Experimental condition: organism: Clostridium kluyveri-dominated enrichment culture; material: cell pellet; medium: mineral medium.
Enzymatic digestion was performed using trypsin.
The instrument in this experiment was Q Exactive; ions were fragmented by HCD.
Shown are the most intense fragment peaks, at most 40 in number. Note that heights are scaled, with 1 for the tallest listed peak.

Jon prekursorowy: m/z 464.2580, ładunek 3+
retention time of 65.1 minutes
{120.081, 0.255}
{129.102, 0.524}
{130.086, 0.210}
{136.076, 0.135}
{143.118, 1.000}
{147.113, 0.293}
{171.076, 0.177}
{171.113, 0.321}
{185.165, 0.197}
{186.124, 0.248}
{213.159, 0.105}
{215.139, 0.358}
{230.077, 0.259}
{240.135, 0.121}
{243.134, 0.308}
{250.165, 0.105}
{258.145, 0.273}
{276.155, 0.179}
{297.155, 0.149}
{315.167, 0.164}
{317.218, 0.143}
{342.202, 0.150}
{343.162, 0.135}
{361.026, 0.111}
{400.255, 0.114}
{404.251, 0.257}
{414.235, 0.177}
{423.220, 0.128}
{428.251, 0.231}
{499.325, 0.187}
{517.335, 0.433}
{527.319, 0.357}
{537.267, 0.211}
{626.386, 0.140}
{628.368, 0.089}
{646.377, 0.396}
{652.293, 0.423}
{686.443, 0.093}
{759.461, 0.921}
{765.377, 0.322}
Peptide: GKEIVVLDNFEK
Probability: 0.99
Chemical formula: C63H103N15O20
Calculated mass: 1389.7504 Da
Backbone bonds with an ion: 10 of 11
Residues whose order the peaks leave open: G1-K2
Peak assignments: y1 147.113, y2 276.155, y3 423.220, y4 537.267, y5 652.293, y6 765.377, b2 186.124, b3 315.167, b4 428.251, b5 527.319, b6 626.386, y1-H2O 129.102, y1-NH3 130.086, y2-H2O 258.145, b3-H2O 297.155, a4 400.255, a5 499.325, int(EIV) 342.202, int(LDN) 343.162, imm(F) 120.081